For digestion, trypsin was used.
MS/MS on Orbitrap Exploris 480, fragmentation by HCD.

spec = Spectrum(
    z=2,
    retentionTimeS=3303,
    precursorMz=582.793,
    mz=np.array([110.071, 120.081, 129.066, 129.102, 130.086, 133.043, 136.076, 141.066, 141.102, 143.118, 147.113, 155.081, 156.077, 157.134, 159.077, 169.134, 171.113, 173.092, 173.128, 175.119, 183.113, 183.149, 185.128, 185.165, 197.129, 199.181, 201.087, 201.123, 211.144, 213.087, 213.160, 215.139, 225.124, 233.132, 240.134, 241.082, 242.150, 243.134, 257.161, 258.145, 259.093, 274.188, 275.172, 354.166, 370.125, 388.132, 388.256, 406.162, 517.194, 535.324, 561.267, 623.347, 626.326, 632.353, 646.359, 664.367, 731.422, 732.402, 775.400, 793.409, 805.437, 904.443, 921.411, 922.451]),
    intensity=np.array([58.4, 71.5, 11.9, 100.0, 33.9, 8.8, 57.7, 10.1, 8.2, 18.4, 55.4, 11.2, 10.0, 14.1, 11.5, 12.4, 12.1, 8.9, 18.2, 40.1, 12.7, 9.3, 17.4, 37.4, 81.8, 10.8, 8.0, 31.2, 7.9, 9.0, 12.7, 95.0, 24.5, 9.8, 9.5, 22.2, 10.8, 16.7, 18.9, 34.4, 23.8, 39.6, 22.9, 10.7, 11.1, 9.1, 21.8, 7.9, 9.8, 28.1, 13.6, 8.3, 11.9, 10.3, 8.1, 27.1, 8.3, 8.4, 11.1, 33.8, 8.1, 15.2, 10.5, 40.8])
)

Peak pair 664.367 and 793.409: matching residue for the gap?
The observed gap, 129.042, agrees with the residue mass of glutamate (E), 129.043.

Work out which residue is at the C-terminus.
Lysine, written K.

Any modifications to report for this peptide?
No modifications to list.

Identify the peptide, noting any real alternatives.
{"ELEEEFLQK": 0.99}

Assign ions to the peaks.
120.081 (F immonium), 129.102 (y1-H2O), 130.086 (y1-NH3), 147.113 (y1), 215.139 (a2), 225.124 (b2-H2O), 243.134 (b2), 257.161 (y2-H2O), 258.145 (y2-NH3), 275.172 (y2), 354.166 (b3-H2O), 388.256 (y3), 406.162 (internal EEF), 535.324 (y4), 646.359 (y5-H2O), 664.367 (y5), 775.400 (y6-H2O), 793.409 (y6), 904.443 (y7-H2O), 922.451 (y7)